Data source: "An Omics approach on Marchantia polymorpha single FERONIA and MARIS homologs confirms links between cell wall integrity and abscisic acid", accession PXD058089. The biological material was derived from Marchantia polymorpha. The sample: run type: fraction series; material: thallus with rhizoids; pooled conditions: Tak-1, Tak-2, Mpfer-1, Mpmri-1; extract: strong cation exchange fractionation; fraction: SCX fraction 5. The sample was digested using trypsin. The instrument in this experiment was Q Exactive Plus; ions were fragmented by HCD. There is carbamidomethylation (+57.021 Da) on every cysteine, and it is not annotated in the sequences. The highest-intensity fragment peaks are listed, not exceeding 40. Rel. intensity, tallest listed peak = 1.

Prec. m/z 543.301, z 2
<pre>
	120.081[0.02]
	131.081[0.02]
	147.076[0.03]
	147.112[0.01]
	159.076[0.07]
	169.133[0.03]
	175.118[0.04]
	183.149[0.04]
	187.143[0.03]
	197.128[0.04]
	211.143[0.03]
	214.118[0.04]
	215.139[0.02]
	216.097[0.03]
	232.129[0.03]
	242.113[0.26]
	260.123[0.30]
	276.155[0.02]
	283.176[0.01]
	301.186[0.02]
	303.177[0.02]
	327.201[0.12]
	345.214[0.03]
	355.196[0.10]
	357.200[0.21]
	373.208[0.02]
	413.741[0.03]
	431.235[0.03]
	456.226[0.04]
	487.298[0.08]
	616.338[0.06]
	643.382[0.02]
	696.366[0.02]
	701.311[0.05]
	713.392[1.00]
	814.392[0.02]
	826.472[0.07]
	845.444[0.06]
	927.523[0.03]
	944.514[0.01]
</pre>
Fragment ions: y1 +R 175.12, y2 +Q 303.18, y4 +AL 487.30, y5 +E 616.34, y6 +P 713.39, y6(2+) 357.20, y7 +L 826.47, y7(2+) 413.74, y8 +T 927.52, b2 +TG 159.08, b3 +T 260.12, b4 +L 373.21, y6-17 696.37, b3-18 242.11, b4-18 355.20, a2 131.08, a3 232.13, a4 345.21, internal-LP-28 183.15, internal-TL-28 187.14, internal-TL-18 197.13, internal-LP 211.14, internal-TL 215.14
Assignment: TGTLPEALQR
Confidence: 99%
Modified residues: none | Molecular formula: C46H80N14O16 | Intensity explained: 82% | Backbone bonds with an ion: 7 of 9 | Organism: Marchantia polymorpha | Order taken from the database: T1-G2, A7-L8